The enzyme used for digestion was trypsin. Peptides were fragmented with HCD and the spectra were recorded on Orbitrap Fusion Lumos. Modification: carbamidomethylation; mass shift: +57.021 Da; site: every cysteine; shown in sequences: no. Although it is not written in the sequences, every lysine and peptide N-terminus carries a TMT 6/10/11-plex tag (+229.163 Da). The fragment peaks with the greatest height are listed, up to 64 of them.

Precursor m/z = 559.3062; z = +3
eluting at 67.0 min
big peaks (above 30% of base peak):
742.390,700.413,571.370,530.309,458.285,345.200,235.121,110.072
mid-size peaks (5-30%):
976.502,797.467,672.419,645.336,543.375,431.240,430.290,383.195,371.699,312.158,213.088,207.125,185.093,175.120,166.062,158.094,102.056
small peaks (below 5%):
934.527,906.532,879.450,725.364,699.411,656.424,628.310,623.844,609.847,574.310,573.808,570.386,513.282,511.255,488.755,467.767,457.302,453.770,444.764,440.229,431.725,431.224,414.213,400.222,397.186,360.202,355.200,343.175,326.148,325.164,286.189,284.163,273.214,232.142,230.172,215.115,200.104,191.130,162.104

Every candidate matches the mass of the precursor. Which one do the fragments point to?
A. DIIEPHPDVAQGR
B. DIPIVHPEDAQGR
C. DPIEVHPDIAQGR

Choice A, DIIEPHPDVAQGR. Counting the matched b and y ions gives 20 for A, 6 for B and 5 for C.

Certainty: very strong, 99%
Interpreted peaks: 175.120 y1, 232.142 y2, 360.202 y3, 431.240 y4, 530.309 y5, 645.336 y6, 742.390 y7, 371.699 y7^2, 879.450 y8, 440.229 y8^2, 976.502 y9, 488.755 y9^2, 345.200 b1, 458.285 b2, 571.370 b3, 700.413 b4, 797.467 b5, 934.527 b6, 467.767 b6^2, 573.808 b8^2, 158.094 y1-NH3, 215.115 y2-NH3, 343.175 y3-NH3, 414.213 y4-NH3, 513.282 y5-NH3, 628.310 y6-NH3, 725.364 y7-NH3, 431.224 y8-H2O^2, 430.290 a2, 543.375 a3, 672.419 a4, 906.532 a6, 185.093 PD-CO internal, 200.104 AQ internal, 207.125 PH-CO internal, 213.088 PD internal, 235.121 PH internal, 312.158 PDV internal, 383.195 PDVA internal, 511.255 PDVAQ internal, 102.056 immonium E, 110.072 immonium H, 230.172 whole tag, 574.310 b8^2 iso1